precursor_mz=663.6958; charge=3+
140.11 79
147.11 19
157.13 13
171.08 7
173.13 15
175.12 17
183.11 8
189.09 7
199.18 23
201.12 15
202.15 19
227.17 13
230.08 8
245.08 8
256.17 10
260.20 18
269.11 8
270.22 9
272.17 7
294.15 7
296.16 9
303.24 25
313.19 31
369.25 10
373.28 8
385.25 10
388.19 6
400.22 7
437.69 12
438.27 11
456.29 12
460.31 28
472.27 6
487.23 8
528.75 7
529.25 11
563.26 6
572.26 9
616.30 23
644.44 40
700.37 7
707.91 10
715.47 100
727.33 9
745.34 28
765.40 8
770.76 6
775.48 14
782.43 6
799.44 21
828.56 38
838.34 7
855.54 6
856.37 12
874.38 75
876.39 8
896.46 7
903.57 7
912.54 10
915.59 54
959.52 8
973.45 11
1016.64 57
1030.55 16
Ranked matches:
- [Propionyl]-KQSTDEEVTSLAK[Propionyl]SLIK, probability 80%
- K[Propionyl]QSTDEEVTSLAK[Propionyl]SLIK, probability 10%
From protein: Transcription elongation factor A protein 1 (TCEA1, P23193) | Residues: 55-71
Peak assignments under the best match: 147.11 [y1]; 157.13 [a1]; 171.08 [internal ST-H2O]; 173.13 [internal VT-CO]; 183.11 [internal VT-H2O]; 189.09 [internal ST]; 199.18 [internal LI-CO]; 201.12 [internal VT]; 227.17 [internal LI]; 245.08 [internal DE]; 256.17 [internal AK[Propionyl]]; 260.20 [y2]; 296.16 [b2-NH3]; 313.19 [b2]; 369.25 [internal LAK[Propionyl]]; 373.28 [y3]; 385.25 [internal K[Propionyl]SL]; 400.22 [b3]; 437.69 [b7++]; 456.29 [internal SLAK[Propionyl]]; 460.31 [y4]; 487.23 [b8++]; 528.75 [b9-H2O++]; 572.26 [b10-H2O++]; 616.30 [b5]; 644.44 [y5]; 715.47 [y6]; 727.33 [b6-H2O]; 745.34 [b6]; 828.56 [y7]; 856.37 [b7-H2O]; 874.38 [b7]; 915.59 [y8]; 973.45 [b8]; 1016.64 [y9]

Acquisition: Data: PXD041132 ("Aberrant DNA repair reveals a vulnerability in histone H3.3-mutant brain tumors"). The sample comes from Homo sapiens. The peptides come from proteins digested with trypsin. Acquisition: HCD on Q Exactive HF.